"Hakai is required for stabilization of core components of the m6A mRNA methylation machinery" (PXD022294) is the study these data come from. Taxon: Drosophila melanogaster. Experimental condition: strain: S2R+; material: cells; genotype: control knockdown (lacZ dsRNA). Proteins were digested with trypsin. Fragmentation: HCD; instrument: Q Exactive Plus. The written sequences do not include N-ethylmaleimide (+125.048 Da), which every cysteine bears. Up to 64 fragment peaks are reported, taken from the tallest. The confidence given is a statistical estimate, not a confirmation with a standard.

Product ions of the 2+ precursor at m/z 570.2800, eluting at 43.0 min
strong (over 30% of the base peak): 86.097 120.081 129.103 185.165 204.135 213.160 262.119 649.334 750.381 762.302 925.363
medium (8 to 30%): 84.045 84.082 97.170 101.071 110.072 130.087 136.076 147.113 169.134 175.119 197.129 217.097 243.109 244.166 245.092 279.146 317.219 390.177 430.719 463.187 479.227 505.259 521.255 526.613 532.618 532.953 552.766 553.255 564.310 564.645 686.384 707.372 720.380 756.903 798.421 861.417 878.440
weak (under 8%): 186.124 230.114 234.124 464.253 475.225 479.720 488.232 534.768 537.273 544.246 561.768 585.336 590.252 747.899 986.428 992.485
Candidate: FNQTGQM(+15.99)LGK
Confidence: high
Other candidates: none
Modifications: oxidation on M7; Calculated monoisotopic mass: 1138.5441 Da; Precursor mass error: +1.2 ppm; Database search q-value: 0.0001; Protein: C11.1, isoform A (c11.1, Q9W350); Residues: 1042-1051; Species: Drosophila melanogaster; Precursor neutral mass: 1138.545 Da; Residues the ladder does not order: G5-Q6
Peak identities:
* 84.045 = imm Q-NH3
* 84.082 = imm K-NH3
* 86.097 = imm L/I
* 101.071 = imm Q
* 120.081 = imm F
* 129.103 = y1-H2O
* 130.087 = y1-NH3
* 147.113 = y1
* 186.124 = y2-H2O
* 204.135 = y2
* 230.114 = int. QT
* 234.124 = a2
* 243.109 = int. NQ
* 245.092 = b2-NH3
* 262.119 = b2
* 317.219 = y3
* 390.177 = b3
* 430.719 = y8-H2O++
* 464.253 = y4
* 488.232 = y9-NH3++
* 561.768 = precursor-NH3++
* 585.336 = y6-CH4SO
* 649.334 = y6
* 686.384 = y7-CH4SO
* 750.381 = y7
* 861.417 = y8-NH3
* 878.440 = y8
* 992.485 = y9